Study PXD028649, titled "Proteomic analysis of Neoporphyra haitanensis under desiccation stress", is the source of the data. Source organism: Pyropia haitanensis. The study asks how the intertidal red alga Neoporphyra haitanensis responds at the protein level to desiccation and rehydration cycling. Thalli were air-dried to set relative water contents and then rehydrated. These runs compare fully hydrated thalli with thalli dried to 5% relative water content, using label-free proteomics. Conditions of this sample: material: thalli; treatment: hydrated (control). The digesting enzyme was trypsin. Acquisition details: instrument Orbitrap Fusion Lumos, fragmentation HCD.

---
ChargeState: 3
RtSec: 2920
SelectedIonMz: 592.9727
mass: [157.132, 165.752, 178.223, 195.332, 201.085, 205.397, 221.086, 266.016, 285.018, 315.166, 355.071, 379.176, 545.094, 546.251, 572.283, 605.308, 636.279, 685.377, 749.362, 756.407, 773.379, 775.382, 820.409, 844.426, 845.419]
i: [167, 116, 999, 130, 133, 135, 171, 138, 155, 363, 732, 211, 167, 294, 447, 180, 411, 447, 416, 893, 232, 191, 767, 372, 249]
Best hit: MTAELINAIAIEQGM[+15.9949]R
Confidence in the match: 90%
Elemental formula: C74H129N21O25S2; Intensity explained: 34%; Backbone bonds with an ion: 6 of 15; Measured neutral mass: 1775.896 Da
Explained peaks: 379.176 = y3+; 572.283 = y5-CH4SO+; 636.279 = y5+; 749.362 = y6+; 773.379 = b7+; 820.409 = y7+; 844.426 = b8+